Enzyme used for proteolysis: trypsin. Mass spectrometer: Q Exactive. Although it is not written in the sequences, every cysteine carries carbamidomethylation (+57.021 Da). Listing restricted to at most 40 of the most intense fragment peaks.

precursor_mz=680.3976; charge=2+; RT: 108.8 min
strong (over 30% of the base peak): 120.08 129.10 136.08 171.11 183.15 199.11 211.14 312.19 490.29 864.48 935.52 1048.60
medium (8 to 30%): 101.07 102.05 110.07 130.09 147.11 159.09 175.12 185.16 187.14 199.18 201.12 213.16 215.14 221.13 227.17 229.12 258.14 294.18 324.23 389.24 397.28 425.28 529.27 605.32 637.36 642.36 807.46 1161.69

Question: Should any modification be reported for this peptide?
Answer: No, none.

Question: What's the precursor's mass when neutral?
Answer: It comes to 1358.781 Da, via (m/z − 1.00728) × 2.

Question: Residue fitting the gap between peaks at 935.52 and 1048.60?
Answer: Spacing 113.08 -> leucine or isoleucine (L/I), residue mass 113.08.

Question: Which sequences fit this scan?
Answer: TPIIAGGLFTIEK (very high)

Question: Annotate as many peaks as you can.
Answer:
147.11 → y1+
389.24 → y3+
490.29 → y4+
637.36 → y5+
807.46 → y7+
864.48 → y8+
935.52 → y9+
1048.60 → y10+
1161.69 → y11+
199.11 → b2+
312.19 → b3+
425.28 → b4+
129.10 → y1-H2O+
130.09 → y1-NH3+
258.14 → y2-H2O+
294.18 → b3-H2O+
171.11 → a2+
397.28 → a4+
183.15 → internal PI-CO
187.14 → internal TI-CO
199.18 → internal II-CO
211.14 → internal PI
215.14 → internal TI
227.17 → internal II
324.23 → internal PII
102.05 → imm. E
120.08 → imm. F

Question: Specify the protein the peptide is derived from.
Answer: Polypeptide N-acetylgalactosaminyltransferase (MEDL_2919, A0A8S3PXW3), residues 322 to 334.

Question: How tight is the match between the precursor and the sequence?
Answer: The m/z calculates to 680.3978, so the error is -0.2 ppm.

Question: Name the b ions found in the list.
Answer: b2, b3 and b4.

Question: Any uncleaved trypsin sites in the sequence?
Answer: There are none.